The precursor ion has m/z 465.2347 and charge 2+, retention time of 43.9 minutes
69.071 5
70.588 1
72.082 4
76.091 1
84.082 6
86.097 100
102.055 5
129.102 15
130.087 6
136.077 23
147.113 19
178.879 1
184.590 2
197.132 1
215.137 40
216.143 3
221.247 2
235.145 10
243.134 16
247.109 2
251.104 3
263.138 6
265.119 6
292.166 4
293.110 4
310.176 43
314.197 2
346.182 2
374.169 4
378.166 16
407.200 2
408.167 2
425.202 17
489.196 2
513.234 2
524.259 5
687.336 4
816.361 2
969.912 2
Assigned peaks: 147.113: y1, 310.176: y2, 425.202: y3, 687.336: y5, 243.134: b2, 129.102: y1-H2O, 130.087: y1-NH3, 292.166: y2-H2O, 215.137: a2, 235.145: internal YV-CO, 263.138: internal YV, 378.166: internal YVD, 72.082: imm V, 84.082: imm K-NH3, 86.097: imm L/I, 102.055: imm E, 136.077: imm Y, 216.143: a2 M+1
Best candidate: IEYVDYK
Probability: 99%
PTMs: none
Molecular formula: C44H64N8O14
Theoretical neutral mass: 928.4542 Da
Explained intensity: 87%
Organism: Streptococcus pneumoniae
Observed mass: 928.455 Da
Residues the ladder does not order: I1-E2, Y3-V4

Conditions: Origin (species): Streptococcus pneumoniae TIGR4. Purified 70S ribosomes were lysed in LDS buffer with nuclease. 20 µg of protein was run partway into a 10% Bis-Tris gel and Coomassie stained. Each lane was cut into three slices and digested with trypsin. LC-MS/MS on a Q Exactive HF. The peptides result from digestion with trypsin. Which instrument? Q Exactive HF.